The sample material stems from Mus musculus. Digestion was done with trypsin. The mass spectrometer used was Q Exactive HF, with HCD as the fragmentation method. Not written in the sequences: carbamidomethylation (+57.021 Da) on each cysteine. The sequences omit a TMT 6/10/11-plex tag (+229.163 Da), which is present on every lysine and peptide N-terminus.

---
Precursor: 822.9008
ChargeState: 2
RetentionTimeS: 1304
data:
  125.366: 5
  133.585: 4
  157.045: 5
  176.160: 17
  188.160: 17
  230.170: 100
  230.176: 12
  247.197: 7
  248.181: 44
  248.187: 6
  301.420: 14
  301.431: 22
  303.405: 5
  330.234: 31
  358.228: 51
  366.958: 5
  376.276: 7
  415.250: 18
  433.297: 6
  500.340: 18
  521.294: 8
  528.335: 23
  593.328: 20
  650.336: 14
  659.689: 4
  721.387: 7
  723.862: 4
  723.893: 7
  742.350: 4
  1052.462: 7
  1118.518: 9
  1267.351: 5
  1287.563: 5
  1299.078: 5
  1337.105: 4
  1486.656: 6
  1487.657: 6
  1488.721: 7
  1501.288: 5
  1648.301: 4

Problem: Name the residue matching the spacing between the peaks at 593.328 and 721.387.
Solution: The two peaks differ by 128.059; this matches glutamine (Q), residue mass 128.059.

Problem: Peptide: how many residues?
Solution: A total of 9 residues.

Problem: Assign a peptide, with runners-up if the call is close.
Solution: QYECNQCGK
Confidence: 0.99

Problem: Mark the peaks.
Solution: 230.170 (intact tag); 358.228 (b1); 330.234 (a1); 593.328 (y3); 650.336 (b3); 521.294 (b2); 721.387 (y4); 1052.462 (b6); 376.276 (y1); 433.297 (y2); 1287.563 (y8)

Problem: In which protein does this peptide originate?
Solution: Predicted gene 14399 (Gm14399, A2ARW8), residues 158 to 166 (other genes whose proteins hold it: 8).

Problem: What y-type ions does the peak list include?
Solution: y1, y2, y3, y4 and y8.